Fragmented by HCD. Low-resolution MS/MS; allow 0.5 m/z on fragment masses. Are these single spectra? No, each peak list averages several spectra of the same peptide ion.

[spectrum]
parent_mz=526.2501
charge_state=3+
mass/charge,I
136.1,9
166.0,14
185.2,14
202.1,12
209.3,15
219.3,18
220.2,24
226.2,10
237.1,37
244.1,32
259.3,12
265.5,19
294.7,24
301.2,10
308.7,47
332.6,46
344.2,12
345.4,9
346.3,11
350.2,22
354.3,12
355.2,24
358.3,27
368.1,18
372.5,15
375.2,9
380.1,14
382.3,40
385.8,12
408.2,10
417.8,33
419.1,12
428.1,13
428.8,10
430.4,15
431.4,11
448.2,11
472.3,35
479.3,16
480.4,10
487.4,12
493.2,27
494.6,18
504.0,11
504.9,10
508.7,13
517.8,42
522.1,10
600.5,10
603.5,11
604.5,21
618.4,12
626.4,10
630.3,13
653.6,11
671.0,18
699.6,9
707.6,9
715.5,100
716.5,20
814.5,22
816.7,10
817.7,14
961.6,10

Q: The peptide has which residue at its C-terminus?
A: K, lysine.

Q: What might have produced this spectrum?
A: {"VHNAGHM(+15.99)VPMDQPK": 0.99}

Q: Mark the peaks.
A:
244.1: y2
487.4: y4
618.4: y5
715.5: y6
814.5: y7
961.6: y8
671.0: y12++
237.1: b2
479.3: b5
308.7: b6++
382.3: b7++
603.5: b11++
226.2: y2-H2O
354.3: y3-H2O
355.2: y3-NH3
219.3: b2-H2O
209.3: a2
716.5: y6 isotope

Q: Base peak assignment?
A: The peak at m/z 715.5 is assigned to y6, which represents the last 6 residues (PMDQPK), charge 1+.

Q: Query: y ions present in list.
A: y2, y4, y5, y6, y7, y8 and y12.

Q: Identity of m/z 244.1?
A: That peak, m/z 244.1, is y2: the last 2 residues (PK), charge 1+.